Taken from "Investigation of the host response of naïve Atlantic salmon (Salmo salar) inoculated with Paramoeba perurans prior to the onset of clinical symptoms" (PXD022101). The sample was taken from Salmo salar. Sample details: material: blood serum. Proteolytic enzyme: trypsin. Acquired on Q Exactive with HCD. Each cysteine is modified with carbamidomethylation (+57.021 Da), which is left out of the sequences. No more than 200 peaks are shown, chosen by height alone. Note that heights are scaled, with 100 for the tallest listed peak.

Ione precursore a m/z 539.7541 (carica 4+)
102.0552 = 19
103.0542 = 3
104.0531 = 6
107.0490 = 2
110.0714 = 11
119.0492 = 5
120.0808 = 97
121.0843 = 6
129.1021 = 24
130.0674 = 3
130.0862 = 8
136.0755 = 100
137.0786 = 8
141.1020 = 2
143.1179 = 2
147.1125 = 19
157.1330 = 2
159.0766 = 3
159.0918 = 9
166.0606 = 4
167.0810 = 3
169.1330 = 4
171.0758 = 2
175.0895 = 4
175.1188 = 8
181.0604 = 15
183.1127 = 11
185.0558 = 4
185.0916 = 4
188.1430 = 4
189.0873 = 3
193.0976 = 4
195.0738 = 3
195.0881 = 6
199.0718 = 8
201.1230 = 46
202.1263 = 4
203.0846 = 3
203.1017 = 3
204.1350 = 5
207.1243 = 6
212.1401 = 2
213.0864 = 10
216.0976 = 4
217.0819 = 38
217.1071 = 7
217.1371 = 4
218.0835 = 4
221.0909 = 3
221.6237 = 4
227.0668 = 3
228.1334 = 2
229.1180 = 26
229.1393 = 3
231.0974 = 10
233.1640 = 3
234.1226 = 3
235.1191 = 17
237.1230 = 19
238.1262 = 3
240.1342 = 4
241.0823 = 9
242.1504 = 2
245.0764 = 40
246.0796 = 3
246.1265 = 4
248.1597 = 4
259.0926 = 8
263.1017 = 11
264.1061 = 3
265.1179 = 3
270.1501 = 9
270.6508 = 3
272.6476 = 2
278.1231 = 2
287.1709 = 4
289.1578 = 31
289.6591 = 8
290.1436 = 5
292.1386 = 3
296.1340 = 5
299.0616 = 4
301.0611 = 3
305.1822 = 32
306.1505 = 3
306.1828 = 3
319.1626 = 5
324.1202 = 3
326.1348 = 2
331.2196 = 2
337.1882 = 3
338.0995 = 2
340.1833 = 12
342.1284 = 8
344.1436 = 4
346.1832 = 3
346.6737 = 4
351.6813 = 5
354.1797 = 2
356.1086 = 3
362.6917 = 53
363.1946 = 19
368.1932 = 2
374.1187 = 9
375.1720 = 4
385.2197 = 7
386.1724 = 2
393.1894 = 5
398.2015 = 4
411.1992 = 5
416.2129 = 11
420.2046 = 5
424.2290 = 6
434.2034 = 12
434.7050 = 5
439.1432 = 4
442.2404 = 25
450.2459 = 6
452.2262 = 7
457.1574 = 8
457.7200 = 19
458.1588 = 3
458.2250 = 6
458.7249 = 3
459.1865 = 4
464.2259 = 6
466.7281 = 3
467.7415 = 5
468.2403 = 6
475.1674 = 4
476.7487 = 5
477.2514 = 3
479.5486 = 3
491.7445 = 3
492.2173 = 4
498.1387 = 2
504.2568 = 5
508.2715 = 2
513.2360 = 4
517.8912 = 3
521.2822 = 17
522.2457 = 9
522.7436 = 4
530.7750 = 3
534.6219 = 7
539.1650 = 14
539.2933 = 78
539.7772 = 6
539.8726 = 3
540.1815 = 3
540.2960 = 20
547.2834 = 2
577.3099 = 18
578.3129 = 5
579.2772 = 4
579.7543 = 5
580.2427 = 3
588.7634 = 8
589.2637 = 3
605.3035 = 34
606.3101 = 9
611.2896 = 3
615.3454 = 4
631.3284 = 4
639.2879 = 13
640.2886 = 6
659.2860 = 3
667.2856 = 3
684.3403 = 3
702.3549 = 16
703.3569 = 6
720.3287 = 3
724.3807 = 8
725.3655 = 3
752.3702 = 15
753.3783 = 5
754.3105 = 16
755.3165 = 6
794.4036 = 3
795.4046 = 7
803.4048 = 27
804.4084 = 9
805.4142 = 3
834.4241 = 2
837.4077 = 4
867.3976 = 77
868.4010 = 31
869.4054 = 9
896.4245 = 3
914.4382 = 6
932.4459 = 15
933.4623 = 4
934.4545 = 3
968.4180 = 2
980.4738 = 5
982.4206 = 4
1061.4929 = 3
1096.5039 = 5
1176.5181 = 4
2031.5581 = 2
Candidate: LDRGYFDLDEETYPHGTK [99%]
Mods: none
Mass error: +0.7 ppm
Protein match: Complement factor H-like (LOC106598656, A0ABM3EHC4)
Precursor neutral mass: 2154.987 Da
Order taken from the database: L1-D2, P14-H15
Annotation: 136.08 is immonium Y; 120.08 is immonium F; 867.40 is b(7); 201.12 is a(2); 245.08 is int DE; 217.08 is int DE-CO; 605.30 is b(5); 305.18 is y(3); 868.40 is b(7) isotope; 803.40 is y(7); 229.12 is b(2); 442.24 is b(4); 129.10 is y(1)-H2O; 457.72 is y(8)-H2O++; 147.11 is y(1); 237.12 is int TY-CO; 102.06 is immonium E; 577.31 is a(5); 235.12 is int PH; 521.28 is y(5)-H2O; 702.35 is y(6); 932.45 is y(8); 752.37 is b(6); 434.20 is b(7)++; 263.10 is int FD; 110.07 is immonium H; 213.09 is int ET-H2O; 231.10 is int ET; 804.41 is y(7) isotope; 374.12 is int DEE; 606.31 is b(5) isotope; 869.41 is b(7) 2nd isotope; 522.25 is y(9)-H2O++; 241.08 is int EE-H2O; 270.15 is y(5)++; 588.76 is y(10)++; 724.38 is a(6); 259.09 is int EE; 130.09 is y(1)-NH3; 137.08 is immonium Y isotope; 385.22 is b(3); 458.23 is y(8)-H2O++ isotope; 207.12 is int PH-CO; 703.36 is y(6) isotope; 424.23 is b(4)-H2O; 195.09 is int HG; 121.08 is immonium F isotope; 914.44 is y(8)-H2O; 434.71 is b(7)++ isotope; 393.19 is int PHGT; 296.13 is int HGT; 351.68 is y(6)++; 579.75 is y(10)-H2O++; 753.38 is b(6) isotope; 578.31 is a(5) isotope; 980.47 is b(8); 475.17 is int DEET; 344.14 is int DLD; 1176.52 is y(10); 492.22 is int DRGY; 522.74 is y(9)-H2O++ isotope; 218.08 is int DE-CO isotope; 221.62 is b(4)++; 248.16 is y(2); 202.13 is a(2) isotope; 193.10 is int GY-CO; 287.17 is y(3)-H2O; 684.34 is y(6)-H2O; 466.73 is y(8)++; 805.41 is y(7) 2nd isotope; 458.72 is y(8)-H2O++ 2nd isotope; 246.08 is int DE isotope; 159.08 is int GT; 292.14 is int PHG; 306.18 is y(3) isotope; 580.24 is y(10)-NH3++; 270.65 is y(5)++ isotope; 238.13 is int TY-CO isotope; 221.09 is int GY; 1061.49 is y(9); 265.12 is int TY; 356.11 is int DEE-H2O; 227.07 is int DE-H2O; 589.26 is y(10)++ isotope; 264.11 is int FD isotope; 203.10 is int ET-CO; 368.19 is b(3)-NH3; 278.12 is int HGT-H2O